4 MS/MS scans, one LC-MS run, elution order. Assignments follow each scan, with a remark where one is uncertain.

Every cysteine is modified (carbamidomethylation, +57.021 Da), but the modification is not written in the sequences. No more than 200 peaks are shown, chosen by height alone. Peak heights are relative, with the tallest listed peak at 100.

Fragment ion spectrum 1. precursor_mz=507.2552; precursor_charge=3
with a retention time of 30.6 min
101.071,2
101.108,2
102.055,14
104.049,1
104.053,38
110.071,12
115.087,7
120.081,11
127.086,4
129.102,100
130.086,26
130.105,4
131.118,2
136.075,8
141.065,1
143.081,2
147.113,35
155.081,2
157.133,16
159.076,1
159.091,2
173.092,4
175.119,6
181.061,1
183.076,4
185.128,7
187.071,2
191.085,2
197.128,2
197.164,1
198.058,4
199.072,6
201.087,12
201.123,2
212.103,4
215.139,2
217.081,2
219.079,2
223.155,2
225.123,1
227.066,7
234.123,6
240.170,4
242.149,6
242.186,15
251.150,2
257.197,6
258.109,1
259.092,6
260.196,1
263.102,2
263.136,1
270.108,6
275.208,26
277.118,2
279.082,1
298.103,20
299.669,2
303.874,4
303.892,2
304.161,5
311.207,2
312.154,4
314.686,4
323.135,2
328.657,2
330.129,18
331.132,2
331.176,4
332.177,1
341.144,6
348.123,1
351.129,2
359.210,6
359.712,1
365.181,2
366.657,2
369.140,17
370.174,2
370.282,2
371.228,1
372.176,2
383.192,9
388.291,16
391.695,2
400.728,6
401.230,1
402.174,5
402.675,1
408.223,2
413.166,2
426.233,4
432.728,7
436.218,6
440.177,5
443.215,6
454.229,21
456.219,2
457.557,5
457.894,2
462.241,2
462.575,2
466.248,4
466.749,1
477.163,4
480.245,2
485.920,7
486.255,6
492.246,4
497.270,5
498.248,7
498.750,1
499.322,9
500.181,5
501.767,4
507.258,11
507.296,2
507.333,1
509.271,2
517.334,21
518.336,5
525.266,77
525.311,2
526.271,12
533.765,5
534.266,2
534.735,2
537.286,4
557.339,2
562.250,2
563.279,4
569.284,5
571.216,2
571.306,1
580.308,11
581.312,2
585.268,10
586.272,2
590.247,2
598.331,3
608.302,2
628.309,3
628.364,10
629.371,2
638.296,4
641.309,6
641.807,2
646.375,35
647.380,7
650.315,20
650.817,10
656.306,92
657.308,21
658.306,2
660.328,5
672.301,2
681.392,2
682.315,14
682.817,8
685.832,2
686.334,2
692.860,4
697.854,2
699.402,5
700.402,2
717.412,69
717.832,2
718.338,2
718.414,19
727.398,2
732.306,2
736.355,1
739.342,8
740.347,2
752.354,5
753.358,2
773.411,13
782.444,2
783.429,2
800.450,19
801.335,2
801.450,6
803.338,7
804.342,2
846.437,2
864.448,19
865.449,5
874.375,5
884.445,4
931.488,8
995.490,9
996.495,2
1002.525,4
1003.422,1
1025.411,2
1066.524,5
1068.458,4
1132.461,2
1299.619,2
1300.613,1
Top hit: AITD[-18.0106]AAMM[+15.9949]AEELKK [possible] / AIT[-18.0106]DAAMM[+15.9949]AEELKK [unlikely]
The peaks do not settle the modification site.
Fragment assignments (best match): 101.108 immonium K, 102.055 immonium E, 104.053 immonium M, 115.087 internal AA-CO, 129.102 y1-H2O, 130.086 y1-NH3, 130.105 y1-H2O isotope, 143.081 internal AA, 147.113 y1, 157.133 a2, 173.092 internal AE-CO, 181.061 internal TD[-18.0106]-H2O, 183.076 internal AE-H2O, 185.128 b2, 191.085 internal M[+15.9949]A-CO, 197.128 internal IT-H2O, 199.072 internal TD[-18.0106], 201.087 internal AE, 215.139 internal IT, 219.079 internal M[+15.9949]A, 242.186 internal LK, 257.197 y2-H2O, 259.092 internal EE, 270.108 internal TD[-18.0106]A, 275.208 y2, 279.082 internal MM[+15.9949], 312.154 internal ITD[-18.0106], 314.686 y5-H2O(2+), 330.129 internal AEE, 331.132 internal AEE isotope, 341.144 internal TD[-18.0106]AA, 348.123 internal M[+15.9949]AE, 359.210 y6(2+), 359.712 y6(2+) isotope, 365.181 b4-H2O, 370.282 y3-H2O, 371.228 internal ELK, 372.176 internal EEL, 383.192 b4, 388.291 y3, 400.728 y7-CH4SO(2+), 401.230 y7-CH4SO(2+) isotope, 426.233 a5, 432.728 y7(2+), 436.218 b5-H2O, 443.215 internal AEEL, 454.229 b5, 466.248 y8-CH4SO(2+), 466.749 y8-CH4SO(2+) isotope, 477.163 internal M[+15.9949]AEE, 485.920 precursor-CH4SO(3+), 486.255 precursor-CH4SO(3+) isotope, 497.270 a6, 498.248 y8(2+), 498.750 y8(2+) isotope, 499.322 y4-H2O, 501.767 y9-CH4SO(2+), 517.334 y4, 518.336 y4 isotope, 525.266 b6, 526.271 b6 isotope, 533.765 y9(2+), 534.266 y9(2+) isotope, 537.286 y10-CH4SO(2+), 569.284 y10(2+), 628.309 a7, 628.364 y5-H2O, 629.371 y5-H2O isotope, 638.296 b7-H2O, 646.375 y5, 647.380 y5 isotope, 656.306 b7, 657.308 b7 isotope, 658.306 b7 2nd isotope, 699.402 y6-H2O, 700.402 y6-H2O isotope, 717.412 y6, 718.414 y6 isotope, 739.342 b8-CH4SO, 740.347 b8-CH4SO isotope, 800.450 y7-CH4SO, 801.450 y7-CH4SO isotope, 803.338 b8, 804.342 b8 isotope, 846.437 y7-H2O, 864.448 y7, 865.449 y7 isotope, 874.375 b9, 931.488 y8-CH4SO, 995.490 y8, 996.495 y8 isotope, 1002.525 y9-CH4SO, 1003.422 b10, 1066.524 y9, 1068.458 b11-CH4SO, 1132.461 b11

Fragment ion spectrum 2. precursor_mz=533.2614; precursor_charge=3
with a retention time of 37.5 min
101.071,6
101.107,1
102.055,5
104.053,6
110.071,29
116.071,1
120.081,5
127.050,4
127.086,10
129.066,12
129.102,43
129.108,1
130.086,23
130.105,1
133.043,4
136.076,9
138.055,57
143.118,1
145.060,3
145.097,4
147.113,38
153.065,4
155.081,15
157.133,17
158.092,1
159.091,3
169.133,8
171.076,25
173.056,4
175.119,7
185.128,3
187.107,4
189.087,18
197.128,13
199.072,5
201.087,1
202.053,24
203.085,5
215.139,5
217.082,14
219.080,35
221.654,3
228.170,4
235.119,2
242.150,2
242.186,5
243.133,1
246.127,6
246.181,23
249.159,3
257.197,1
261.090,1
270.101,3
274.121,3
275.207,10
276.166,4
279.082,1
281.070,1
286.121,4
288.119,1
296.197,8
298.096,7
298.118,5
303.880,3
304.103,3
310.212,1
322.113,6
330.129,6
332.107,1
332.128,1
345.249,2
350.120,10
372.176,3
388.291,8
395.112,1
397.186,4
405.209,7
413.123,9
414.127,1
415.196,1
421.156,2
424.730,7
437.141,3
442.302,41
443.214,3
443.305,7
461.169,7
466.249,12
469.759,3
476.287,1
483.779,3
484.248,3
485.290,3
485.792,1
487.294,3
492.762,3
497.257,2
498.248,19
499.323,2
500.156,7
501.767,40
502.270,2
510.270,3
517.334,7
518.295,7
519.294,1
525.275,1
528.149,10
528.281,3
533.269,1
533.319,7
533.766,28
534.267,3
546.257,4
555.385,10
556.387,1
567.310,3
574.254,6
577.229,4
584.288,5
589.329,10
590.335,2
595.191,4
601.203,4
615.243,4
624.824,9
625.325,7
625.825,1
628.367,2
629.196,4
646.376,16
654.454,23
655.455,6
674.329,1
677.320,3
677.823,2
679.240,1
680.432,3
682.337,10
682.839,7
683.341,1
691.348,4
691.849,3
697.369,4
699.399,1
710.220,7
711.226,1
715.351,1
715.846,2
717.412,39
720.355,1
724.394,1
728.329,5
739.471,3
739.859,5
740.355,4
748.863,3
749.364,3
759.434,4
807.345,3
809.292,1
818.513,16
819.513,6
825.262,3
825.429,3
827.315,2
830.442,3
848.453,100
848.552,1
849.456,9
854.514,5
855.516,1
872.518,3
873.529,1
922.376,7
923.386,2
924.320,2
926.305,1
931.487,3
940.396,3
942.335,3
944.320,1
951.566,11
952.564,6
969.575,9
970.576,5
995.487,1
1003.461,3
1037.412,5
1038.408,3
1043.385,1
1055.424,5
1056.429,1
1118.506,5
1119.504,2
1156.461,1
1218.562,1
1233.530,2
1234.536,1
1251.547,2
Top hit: TDDCHPW[+31.9898]VLPVVK [probable]
Fragment assignments: 101.107 immonium K, 110.071 immonium H, 129.102 y1-H2O, 130.086 y1-NH3, 130.105 y1-H2O isotope, 133.043 immonium C(cam), 147.113 y1, 159.091 immonium W, 189.087 a2, 199.072 b2-H2O, 217.082 b2, 221.654 y4(2+), 228.170 y2-H2O, 246.181 y2, 296.197 internal PVV, 310.212 internal VLP, 332.107 b3, 345.249 y3, 413.123 internal DCH, 414.127 internal DCH isotope, 415.196 internal PW[+31.9898]V, 442.302 y4, 443.305 y4 isotope, 485.290 y8(2+), 485.792 y8(2+) isotope, 528.149 internal DDCH, 528.281 internal PW[+31.9898]VL, 555.385 y5, 556.387 y5 isotope, 601.203 a5, 629.196 b5, 654.454 y6, 655.455 y6 isotope, 691.348 y11(2+), 691.849 y11(2+) isotope, 739.859 y12-H2O(2+), 740.355 y12-H2O(2+) isotope, 748.863 y12(2+), 749.364 y12(2+) isotope, 872.518 y7, 926.305 b7-H2O, 944.320 b7, 969.575 y8, 970.576 y8 isotope, 1043.385 b8, 1156.461 b9

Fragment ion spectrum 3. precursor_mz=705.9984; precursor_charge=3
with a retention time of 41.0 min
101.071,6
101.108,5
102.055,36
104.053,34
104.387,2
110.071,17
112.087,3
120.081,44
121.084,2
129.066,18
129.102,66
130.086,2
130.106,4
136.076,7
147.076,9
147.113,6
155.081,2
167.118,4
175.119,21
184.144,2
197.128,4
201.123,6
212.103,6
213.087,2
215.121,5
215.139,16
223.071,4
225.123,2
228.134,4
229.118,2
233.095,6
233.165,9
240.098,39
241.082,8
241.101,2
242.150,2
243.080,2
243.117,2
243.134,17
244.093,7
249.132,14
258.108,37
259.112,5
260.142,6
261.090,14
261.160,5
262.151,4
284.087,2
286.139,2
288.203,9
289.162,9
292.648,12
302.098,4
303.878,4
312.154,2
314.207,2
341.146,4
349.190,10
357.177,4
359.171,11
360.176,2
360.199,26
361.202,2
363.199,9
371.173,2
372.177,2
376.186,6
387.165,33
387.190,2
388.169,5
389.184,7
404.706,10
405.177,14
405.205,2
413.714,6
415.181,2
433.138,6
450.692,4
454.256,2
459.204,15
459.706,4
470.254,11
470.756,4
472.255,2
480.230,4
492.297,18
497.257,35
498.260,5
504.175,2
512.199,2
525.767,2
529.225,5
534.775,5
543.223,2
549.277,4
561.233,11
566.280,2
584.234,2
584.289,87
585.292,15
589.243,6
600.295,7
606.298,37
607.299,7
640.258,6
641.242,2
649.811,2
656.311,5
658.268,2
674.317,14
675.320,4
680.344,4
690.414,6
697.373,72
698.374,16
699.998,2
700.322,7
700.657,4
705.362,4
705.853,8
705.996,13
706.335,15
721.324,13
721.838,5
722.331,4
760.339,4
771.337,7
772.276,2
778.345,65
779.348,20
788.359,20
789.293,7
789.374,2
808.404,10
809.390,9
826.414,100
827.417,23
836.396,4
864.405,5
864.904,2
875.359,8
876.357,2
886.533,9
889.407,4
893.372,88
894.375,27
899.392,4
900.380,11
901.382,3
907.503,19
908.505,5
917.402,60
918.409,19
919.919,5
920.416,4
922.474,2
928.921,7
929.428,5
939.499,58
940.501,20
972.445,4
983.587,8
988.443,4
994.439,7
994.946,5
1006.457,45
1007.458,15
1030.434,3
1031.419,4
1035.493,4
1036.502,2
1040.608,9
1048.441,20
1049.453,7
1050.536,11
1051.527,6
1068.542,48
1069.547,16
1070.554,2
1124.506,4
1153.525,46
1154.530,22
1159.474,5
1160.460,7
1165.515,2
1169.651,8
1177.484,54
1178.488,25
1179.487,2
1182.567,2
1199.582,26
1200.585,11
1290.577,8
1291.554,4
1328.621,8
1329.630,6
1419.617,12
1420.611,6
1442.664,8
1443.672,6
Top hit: KMEGDLNEMEIQ[+0.9840]LSHANR [confident]
Fragment assignments: 101.108 a1, 102.055 immonium E, 104.053 immonium M, 110.071 immonium H, 112.087 immonium R-NH3, 175.119 y1, 201.123 internal LS, 215.139 internal EI-CO, 225.123 internal EI-H2O, 228.134 internal LN, 229.118 internal DL, 233.095 internal ME-CO, 243.080 internal ME-H2O, 243.117 b2-NH3, 243.134 internal EI, 244.093 internal NE, 249.132 y4(2+), 260.142 b2, 261.090 internal ME, 284.087 internal EGD-H2O, 286.139 internal GDL, 289.162 y2, 292.648 y5(2+), 302.098 internal EGD, 349.190 y6(2+), 357.177 internal LNE, 360.199 y3, 361.202 y3 isotope, 371.173 b3-H2O, 372.177 internal EIQ[+0.9840], 389.184 b3, 404.706 y7-H2O(2+), 405.205 y7-H2O(2+) isotope, 413.714 y7(2+), 415.181 internal EGDL, 433.138 internal MEGD, 450.692 b8-NH3(2+), 459.204 b8(2+), 459.706 b8(2+) isotope, 470.254 y8(2+), 470.756 y8(2+) isotope, 480.230 y4-NH3, 497.257 y4, 498.260 y4 isotope, 504.175 internal NEME, 525.767 y9-H2O(2+), 534.775 y9(2+), 543.223 b5-H2O, 561.233 b5, 566.280 y5-H2O, 584.289 y5, 585.292 y5 isotope, 589.243 b10(2+), 600.295 y10(2+), 656.311 b6-H2O, 674.317 b6, 675.320 b6 isotope, 680.344 y6-NH3, 697.373 y6, 698.374 y6 isotope, 699.998 precursor-H2O(3+), 700.322 precursor-NH3(3+), 700.657 precursor-NH3(3+) isotope, 705.996 precursor(3+), 706.335 precursor(3+) isotope, 721.838 y12(2+), 771.337 b7-NH3, 788.359 b7, 808.404 y7-H2O, 809.390 y7-NH3, 826.414 y7, 827.417 y7 isotope, 864.405 y15(2+), 864.904 y15(2+) isotope, 889.407 a8, 899.392 b8-H2O, 900.380 b8-NH3, 901.382 b8-NH3 isotope, 917.402 b8, 918.409 b8 isotope, 919.919 y16-H2O(2+), 920.416 y16-H2O(2+) isotope, 922.474 y8-NH3, 928.921 y16(2+), 929.428 y16(2+) isotope, 939.499 y8, 940.501 y8 isotope, 994.439 y17(2+), 994.946 y17(2+) isotope, 1030.434 b9-H2O, 1031.419 b9-NH3, 1048.441 b9, 1049.453 b9 isotope, 1050.536 y9-H2O, 1068.542 y9, 1069.547 y9 isotope, 1070.554 y9 2nd isotope, 1159.474 b10-H2O, 1160.460 b10-NH3, 1177.484 b10, 1178.488 b10 isotope, 1179.487 b10 2nd isotope, 1199.582 y10, 1200.585 y10 isotope, 1290.577 b11, 1328.621 y11, 1329.630 y11 isotope, 1419.617 b12, 1420.611 b12 isotope, 1442.664 y12, 1443.672 y12 isotope

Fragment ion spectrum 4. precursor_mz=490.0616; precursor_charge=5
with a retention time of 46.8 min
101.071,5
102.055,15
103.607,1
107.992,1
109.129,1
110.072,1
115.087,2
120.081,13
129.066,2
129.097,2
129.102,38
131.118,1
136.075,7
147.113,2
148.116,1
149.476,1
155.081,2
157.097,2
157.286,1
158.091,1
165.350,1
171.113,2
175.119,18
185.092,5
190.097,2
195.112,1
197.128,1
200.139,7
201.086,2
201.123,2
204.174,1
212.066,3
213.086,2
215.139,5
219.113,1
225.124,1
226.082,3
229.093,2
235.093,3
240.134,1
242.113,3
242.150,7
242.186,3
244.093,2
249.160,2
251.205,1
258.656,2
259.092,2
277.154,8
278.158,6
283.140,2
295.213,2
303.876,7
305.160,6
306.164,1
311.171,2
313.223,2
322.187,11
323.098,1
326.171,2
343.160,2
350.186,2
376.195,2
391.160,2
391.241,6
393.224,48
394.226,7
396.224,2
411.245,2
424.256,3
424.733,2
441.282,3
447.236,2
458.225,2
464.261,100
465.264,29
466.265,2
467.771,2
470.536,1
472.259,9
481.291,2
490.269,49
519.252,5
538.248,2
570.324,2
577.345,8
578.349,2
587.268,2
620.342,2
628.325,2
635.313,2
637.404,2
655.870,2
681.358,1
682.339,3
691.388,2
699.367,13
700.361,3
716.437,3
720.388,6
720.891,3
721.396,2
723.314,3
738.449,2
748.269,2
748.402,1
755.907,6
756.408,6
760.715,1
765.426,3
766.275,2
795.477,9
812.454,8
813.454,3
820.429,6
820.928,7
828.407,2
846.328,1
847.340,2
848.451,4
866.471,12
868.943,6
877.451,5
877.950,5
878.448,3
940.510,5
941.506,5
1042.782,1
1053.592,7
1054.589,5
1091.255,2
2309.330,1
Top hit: AKLQEEIQLKEEAENNLAAFR isolated at M+2 [confident]
Fragment assignments: 101.071 immonium Q, 102.055 immonium E, 120.081 immonium F, 158.091 y1-NH3, 175.119 y1, 200.139 b2, 201.086 internal EA, 219.113 internal AF, 226.082 internal EN-H2O, 229.093 internal NN, 242.150 internal LQ, 242.186 internal KL, 244.093 internal EN, 259.092 internal EE, 277.154 b5-NH3(2+), 295.213 b3-H2O, 305.160 y2-NH3, 306.164 y2-NH3 isotope, 313.223 b3, 322.187 y2, 350.186 b6(2+), 376.195 y3-NH3, 393.224 y3, 394.226 y3 isotope, 424.256 b4-NH3, 441.282 b4, 447.236 y4-NH3, 458.225 internal KEEA, 464.261 y4, 465.264 y4 isotope, 466.265 y4 2nd isotope, 570.324 b5, 577.345 y5, 578.349 y5 isotope, 655.870 b11(2+), 681.358 b6-H2O, 682.339 b6-NH3, 691.388 y6, 699.367 b6, 720.388 b12(2+), 720.891 b12(2+) isotope, 721.396 b12(2+) 2nd isotope, 755.907 b13(2+), 756.408 b13(2+) isotope, 812.454 b7, 813.454 b7 isotope, 820.429 b14(2+), 820.928 b14(2+) isotope, 868.943 b15-NH3(2+), 877.451 b15(2+), 877.950 b15(2+) isotope, 878.448 b15(2+) 2nd isotope, 940.510 b8, 941.506 b8 isotope, 1053.592 b9, 1054.589 b9 isotope

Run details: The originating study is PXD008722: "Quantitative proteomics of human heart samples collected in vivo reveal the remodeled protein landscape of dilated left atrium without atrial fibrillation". The sample originates from Homo sapiens. Recorded for this sample: material: right atrium biopsy; clinical group: mitral valve regurgitation; fraction: 10. The peptides come from proteins digested with trypsin. Instrument: Q Exactive; fragmentation: HCD.